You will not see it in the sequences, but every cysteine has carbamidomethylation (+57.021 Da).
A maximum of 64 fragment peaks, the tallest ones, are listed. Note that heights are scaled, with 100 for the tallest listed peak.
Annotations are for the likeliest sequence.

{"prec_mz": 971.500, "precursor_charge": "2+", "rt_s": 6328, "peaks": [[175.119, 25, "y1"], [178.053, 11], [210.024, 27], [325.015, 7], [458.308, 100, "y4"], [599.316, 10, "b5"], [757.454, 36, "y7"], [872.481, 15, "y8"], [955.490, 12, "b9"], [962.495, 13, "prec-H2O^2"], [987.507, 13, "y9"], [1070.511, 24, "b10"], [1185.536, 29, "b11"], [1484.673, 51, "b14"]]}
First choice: IERAEAVADDDALDGLIR, 90%
PTMs: none
Chemical formula: C81H136N24O31
Intensity explained: 88%
Bonds covered: 6 of 17
Protein: Pyruvate kinase (pykA, Q9HW72)
Residues: 222-239
Precursor neutral mass: 1940.985 Da

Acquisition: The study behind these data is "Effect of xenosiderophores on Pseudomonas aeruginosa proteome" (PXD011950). Species of origin: Pseudomonas aeruginosa PAO1. Sample details: strain: PAO1; material: cell lysate; medium: iron-starvation medium. Enzyme: trypsin. Instrument = Q Exactive.